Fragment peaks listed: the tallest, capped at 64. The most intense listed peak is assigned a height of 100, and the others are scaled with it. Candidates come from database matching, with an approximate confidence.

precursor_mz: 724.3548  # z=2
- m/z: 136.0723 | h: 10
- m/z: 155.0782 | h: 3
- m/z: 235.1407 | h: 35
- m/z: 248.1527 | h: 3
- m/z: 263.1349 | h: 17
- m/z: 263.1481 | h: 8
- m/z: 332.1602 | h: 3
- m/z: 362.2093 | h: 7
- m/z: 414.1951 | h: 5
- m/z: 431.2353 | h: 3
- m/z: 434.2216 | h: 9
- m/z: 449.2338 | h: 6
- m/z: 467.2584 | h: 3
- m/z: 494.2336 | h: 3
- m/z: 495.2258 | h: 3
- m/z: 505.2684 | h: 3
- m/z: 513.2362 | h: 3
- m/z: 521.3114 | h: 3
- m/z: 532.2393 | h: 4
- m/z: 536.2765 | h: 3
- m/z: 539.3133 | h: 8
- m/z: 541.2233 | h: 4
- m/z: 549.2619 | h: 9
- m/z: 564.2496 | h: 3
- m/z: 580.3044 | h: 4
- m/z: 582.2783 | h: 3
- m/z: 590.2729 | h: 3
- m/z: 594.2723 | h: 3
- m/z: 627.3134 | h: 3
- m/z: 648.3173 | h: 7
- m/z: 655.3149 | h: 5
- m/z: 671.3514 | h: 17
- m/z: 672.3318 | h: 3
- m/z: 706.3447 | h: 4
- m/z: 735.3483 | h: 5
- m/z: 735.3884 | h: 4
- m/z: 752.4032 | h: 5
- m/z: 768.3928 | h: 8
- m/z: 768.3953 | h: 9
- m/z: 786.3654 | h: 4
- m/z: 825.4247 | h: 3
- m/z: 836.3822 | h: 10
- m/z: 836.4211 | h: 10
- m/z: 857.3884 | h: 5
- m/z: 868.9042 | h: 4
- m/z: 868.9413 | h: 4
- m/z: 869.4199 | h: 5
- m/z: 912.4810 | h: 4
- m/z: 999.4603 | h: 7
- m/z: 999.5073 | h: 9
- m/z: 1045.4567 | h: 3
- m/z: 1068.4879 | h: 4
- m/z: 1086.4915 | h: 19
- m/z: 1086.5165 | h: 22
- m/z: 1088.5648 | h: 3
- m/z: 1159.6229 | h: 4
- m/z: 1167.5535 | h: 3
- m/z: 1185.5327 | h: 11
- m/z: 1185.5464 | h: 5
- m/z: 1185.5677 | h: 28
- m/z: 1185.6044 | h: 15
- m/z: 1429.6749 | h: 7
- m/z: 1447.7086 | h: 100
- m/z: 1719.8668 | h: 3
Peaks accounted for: 235.14 -> a2; 263.13 -> b2; 362.21 -> b3; 431.24 -> b4-H2O; 434.22 -> y4; 449.23 -> b4; 549.26 -> y5; 648.32 -> y6; 735.35 -> y7; 999.46 -> y9; 1068.49 -> y10-H2O; 1086.49 -> y10; 1167.55 -> y11-H2O; 1185.57 -> y11
Top candidate: YVVSYTSVDGETK
How sure: high
Not ruled out: n/a
Mods: none | Molecular formula: C64H98N14O24 | Theoretical neutral mass: 1446.6878 Da | Intensity explained: 30% | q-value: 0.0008 | Organism: Mus musculus | Neutral mass: 1446.695 Da

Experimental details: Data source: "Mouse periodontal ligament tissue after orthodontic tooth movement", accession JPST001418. The material is from Mus musculus. Sample conditions: strain: C57BL/6J; material: periodontal ligament, mesial side (compression); treatment: none (contralateral control molar); time: 14 days. Proteins were cut into peptides with trypsin. MS instrument: TripleTOF 5600.